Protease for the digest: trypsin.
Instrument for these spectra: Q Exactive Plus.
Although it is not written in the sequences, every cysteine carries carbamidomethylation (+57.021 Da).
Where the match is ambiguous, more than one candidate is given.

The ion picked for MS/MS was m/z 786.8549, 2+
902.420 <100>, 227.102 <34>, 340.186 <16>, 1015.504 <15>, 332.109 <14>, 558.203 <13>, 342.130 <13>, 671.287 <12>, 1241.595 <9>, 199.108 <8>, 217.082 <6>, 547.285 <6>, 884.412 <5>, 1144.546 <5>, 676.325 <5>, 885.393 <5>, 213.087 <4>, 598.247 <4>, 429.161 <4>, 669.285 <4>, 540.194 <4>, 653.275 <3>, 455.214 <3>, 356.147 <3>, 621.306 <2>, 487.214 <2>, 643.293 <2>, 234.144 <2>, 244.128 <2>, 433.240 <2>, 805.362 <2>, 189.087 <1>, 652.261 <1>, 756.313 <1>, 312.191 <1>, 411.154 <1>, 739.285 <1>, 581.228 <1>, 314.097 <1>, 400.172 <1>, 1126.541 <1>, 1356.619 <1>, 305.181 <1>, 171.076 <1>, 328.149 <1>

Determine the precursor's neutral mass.
1571.695 Da. Working: subtract the proton mass 1.00728 from the m/z, then multiply by 2.

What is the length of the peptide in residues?
Peptide length = 14 residues.

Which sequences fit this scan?
TDDPELPEENQASK (prob. 0.99)

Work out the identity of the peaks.
902.420: y8, 227.102: internal PE, 340.186: internal PEL, 1015.504: y9, 332.109: b3, 558.203: b5, 342.130: internal DPE, 671.287: b6, 1241.595: y11, 199.108: internal PE-CO, 217.082: b2, 547.285: y5, 884.412: y8-H2O, 1144.546: y10, 676.325: y6, 885.393: y8-NH3, 213.087: internal DP, 598.247: internal PEENQ, 429.161: b4, 669.285: internal PEENQA, 540.194: b5-H2O, 653.275: b6-H2O, 455.214: internal DPEL, 356.147: internal PEE, 621.306: y11²⁺, 643.293: a6, 234.144: y2, 433.240: y4, 805.362: y7, 189.087: a2, 411.154: b4-H2O, 314.097: b3-H2O, 1126.541: y10-H2O, 1356.619: y12, 305.181: y3

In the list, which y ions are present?
y2, y3, y4, y5, y6, y7, y8, y9, y10, y11 and y12.

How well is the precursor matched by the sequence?
Using the theoretical m/z of 786.8548, one obtains an error of +0.1 ppm.

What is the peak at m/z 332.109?
The signal at m/z 332.109 corresponds to b3, namely the first 3 residues (TDD), charge 1+.

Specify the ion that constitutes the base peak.
Identity of m/z 902.420: y8 - the last 8 residues (PEENQASK), charge 1+.